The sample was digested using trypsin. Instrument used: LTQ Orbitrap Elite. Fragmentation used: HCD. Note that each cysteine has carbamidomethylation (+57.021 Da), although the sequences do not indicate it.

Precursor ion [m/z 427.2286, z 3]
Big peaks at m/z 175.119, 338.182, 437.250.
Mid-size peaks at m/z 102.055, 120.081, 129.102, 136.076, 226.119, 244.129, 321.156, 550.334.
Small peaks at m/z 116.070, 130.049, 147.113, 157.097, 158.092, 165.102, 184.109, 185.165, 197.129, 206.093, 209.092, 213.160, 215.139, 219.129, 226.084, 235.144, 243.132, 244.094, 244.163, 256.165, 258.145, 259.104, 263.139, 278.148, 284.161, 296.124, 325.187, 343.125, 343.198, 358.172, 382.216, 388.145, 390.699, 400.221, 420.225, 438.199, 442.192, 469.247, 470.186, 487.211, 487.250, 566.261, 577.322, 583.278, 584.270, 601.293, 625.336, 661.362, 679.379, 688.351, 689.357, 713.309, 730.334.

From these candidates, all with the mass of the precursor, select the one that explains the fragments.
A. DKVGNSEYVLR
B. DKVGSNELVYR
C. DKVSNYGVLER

B

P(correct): 90%
Ion assignments: 102.055 is imm. E, 129.102 is int VG-CO, 136.076 is imm. Y, 157.097 is int VG, 158.092 is y1-NH3, 175.119 is y1, 185.165 is int LV-CO, 213.160 is int LV, 215.139 is int EL-CO, 219.129 is y3(2+), 226.084 is int NE-H2O, 226.119 is b2-H2O, 235.144 is int VY-CO, 243.132 is int EL, 244.094 is int NE, 244.129 is b2, 259.104 is int GSN, 263.139 is int VY, 321.156 is y2-NH3, 325.187 is b3-H2O, 338.182 is y2, 343.198 is b3, 358.172 is int VGSN, 388.145 is int GSNE, 400.221 is b4, 420.225 is y3-NH3, 437.250 is y3, 487.250 is b5, 550.334 is y4, 583.278 is b6-H2O, 584.270 is b6-NH3, 601.293 is b6, 661.362 is y5-H2O, 679.379 is y5, 713.309 is b7-NH3, 730.334 is b7